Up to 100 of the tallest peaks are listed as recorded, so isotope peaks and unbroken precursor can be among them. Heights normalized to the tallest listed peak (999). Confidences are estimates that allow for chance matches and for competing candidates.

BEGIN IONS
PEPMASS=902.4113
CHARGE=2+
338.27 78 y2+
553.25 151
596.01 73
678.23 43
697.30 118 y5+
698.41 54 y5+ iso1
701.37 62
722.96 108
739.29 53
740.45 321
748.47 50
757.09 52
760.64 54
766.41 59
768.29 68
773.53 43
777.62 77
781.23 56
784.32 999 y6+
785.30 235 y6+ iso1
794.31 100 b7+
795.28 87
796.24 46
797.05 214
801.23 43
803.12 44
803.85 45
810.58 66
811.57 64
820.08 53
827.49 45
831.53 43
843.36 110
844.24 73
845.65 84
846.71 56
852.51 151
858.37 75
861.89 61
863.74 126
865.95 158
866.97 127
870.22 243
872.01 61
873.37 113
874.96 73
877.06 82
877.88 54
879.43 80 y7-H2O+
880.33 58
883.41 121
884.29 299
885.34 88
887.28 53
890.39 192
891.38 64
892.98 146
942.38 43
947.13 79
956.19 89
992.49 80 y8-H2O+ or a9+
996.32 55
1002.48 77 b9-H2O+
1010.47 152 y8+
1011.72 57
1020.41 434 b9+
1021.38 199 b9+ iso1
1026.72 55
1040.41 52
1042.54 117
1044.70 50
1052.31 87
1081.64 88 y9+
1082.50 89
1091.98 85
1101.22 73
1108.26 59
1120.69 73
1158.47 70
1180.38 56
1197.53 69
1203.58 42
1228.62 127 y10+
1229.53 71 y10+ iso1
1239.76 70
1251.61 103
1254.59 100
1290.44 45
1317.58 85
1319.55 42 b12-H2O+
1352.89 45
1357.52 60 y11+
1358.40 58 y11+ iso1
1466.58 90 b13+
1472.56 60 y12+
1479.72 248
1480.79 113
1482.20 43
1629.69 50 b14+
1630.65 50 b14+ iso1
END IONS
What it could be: {"ALM[+15.9949]DEM[+15.9949]ALISTEEYR": "99%"}
Molecular formula: C75H122N18O29S2 | Calculated monoisotopic mass: 1802.8067 Da | Backbone bonds with an ion: 9 of 14 | Source protein: phosphoenolpyruvate carboxylase (KP509_13G014900, A0A8T2TFL7) | Residues: 718-732 | Precursor neutral mass: 1802.808 Da | Residues whose order the peaks leave open: A1-M3, T11-E13

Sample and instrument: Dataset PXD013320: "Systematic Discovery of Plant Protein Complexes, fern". The material is from Ceratopteris richardii. Experimental condition: run type: fraction series; material: frond extract; extract: native extract, size exclusion chromatography. Digest: trypsin. Mass spectrometer used: Orbitrap Fusion. Fragments were measured at unit resolution, so match them within 0.5 m/z.